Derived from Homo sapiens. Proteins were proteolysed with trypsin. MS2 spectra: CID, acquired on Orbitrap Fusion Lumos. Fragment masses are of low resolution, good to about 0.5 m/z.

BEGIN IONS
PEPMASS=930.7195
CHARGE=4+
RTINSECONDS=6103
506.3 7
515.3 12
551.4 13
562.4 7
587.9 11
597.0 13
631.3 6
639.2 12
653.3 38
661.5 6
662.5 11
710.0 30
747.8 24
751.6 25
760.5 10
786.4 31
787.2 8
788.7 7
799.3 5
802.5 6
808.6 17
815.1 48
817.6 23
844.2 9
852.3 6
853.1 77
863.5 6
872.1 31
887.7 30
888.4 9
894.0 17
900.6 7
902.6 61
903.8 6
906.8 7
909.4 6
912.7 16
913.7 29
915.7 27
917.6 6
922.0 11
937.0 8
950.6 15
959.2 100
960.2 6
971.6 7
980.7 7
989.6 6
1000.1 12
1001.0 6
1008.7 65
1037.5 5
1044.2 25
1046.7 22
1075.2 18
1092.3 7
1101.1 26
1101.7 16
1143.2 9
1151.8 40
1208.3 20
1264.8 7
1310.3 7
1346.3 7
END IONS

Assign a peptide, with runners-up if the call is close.
(+229.16)-QIC(+57.02)C(+57.02)HTYLLTNAVSSNGPSGNDTPEELRK(+229.16) - 0.98

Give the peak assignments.
515.3 is b6(2+) or y2-NH3 | 551.4 is y7(2+) | 597.0 is b7(2+) | 631.3 is b3 | 653.3 is b8(2+) | 710.0 is b9(2+) | 760.5 is b10(2+) | 786.4 is y12(2+) | 815.1 is y13(2+) | 817.6 is b11(2+) | 853.1 is b12(2+) | 872.1 is y14(2+) | 902.6 is b13(2+) | 915.7 is y15(2+) | 937.0 is b14-H2O(2+) | 959.2 is y16(2+) | 989.6 is b15(2+) | 1008.7 is y17(2+) | 1037.5 is b16-H2O(2+) | 1044.2 is y18(2+) | 1046.7 is b16(2+) | 1075.2 is b17(2+) | 1101.1 is y19(2+) | 1101.7 is y7 | 1151.8 is y20(2+) | 1208.3 is y21(2+) | 1264.8 is y22(2+) | 1310.3 is b22(2+) | 1346.3 is y23(2+)